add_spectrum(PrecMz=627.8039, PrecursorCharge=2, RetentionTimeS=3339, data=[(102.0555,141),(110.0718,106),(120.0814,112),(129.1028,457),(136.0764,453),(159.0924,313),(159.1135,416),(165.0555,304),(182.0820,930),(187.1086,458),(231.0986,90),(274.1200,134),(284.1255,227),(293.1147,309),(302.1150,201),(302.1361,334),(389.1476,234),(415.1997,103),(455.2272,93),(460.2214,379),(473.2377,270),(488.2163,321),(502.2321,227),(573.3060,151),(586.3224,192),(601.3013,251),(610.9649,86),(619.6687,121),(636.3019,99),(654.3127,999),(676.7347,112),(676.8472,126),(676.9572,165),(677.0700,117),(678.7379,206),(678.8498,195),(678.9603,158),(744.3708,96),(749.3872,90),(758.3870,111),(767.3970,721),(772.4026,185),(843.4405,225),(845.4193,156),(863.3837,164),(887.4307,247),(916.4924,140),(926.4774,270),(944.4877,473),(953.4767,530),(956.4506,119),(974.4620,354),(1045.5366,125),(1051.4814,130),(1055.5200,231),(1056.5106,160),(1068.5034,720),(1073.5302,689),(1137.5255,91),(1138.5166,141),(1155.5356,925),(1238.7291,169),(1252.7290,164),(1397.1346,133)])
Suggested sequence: VSDWIKNTEY
P(correct): 99%
Lower-ranked matches: none in contention
PTMs: none | Theoretical neutral mass: 1253.5928 Da | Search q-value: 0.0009 | Protein: E3 ubiquitin-protein ligase HACE1 (HACE1, Q8IYU2) | Species: Homo sapiens | Measured neutral mass: 1253.593 Da
Fragment assignments:
102.0555	Imm-E
136.0764	Imm-Y
159.0924	Imm-W
159.1135	a2
182.0820	y1
187.1086	b2
231.0986	internal-TE
274.1200	internal-DW-28
284.1255	b3-18
293.1147	y2-18
302.1150	internal-DW
302.1361	b3
389.1476	internal-SDW
415.1997	internal-DWI
460.2214	a4
473.2377	internal-KNTE
488.2163	b4
502.2321	internal-SDWI
573.3060	a5
601.3013	b5
636.3019	y5-18
654.3127	y5
749.3872	y6-18
767.3970	y6
843.4405	b7
916.4924	a8
926.4774	b8-18
944.4877	b8
953.4767	y7
1045.5366	a9
1051.4814	y8-17
1055.5200	b9-18
1056.5106	b9-17
1068.5034	y8
1073.5302	b9
1137.5255	y9-18
1138.5166	y9-17
1155.5356	y9

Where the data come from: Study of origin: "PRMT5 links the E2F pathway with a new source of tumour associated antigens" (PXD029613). Sampled organism(s): Homo sapiens. Conditions of this sample: strain: HCT116; material: colon cancer cells. The workflow contained no protease digestion step. Spectra were acquired on Orbitrap Fusion Lumos.